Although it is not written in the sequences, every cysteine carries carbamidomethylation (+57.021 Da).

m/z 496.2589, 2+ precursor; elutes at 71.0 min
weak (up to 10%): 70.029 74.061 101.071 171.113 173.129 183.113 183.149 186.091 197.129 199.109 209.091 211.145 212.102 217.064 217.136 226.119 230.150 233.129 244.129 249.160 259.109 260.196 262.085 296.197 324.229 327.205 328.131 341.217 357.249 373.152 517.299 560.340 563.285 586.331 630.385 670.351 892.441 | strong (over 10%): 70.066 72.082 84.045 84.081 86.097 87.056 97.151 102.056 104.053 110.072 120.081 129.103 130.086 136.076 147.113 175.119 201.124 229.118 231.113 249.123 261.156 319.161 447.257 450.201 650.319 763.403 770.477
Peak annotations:
147.113  y1
319.161  y3
450.201  y4
563.285  y5
650.319  y6
763.403  y7
892.441  y8
229.118  b2
129.103  y1-H2O
130.086  y1-NH3
244.129  y2-H2O
201.124  a2
72.082  immonium V
84.045  immonium E-H2O
84.081  immonium K-NH3
86.097  immonium L/I
102.056  immonium E
104.053  immonium M
Candidate peptides:
1) VELSLMGDK, probability 99%
Mods: none
Molecular formula: C42H74N10O15S
Backbone bonds with an ion: 7 of 8
Protein: A-kinase anchor protein 1, mitochondrial (Akap1, O08715)
Residues: 127-135
Order not shown by the fragments: G7-D8

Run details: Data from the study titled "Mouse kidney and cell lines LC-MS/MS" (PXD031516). The sample was prepared from Mus musculus. Conditions of this sample: genotype: wild type. Digestion of the proteins employed trypsin. The peptide ions were fragmented by HCD.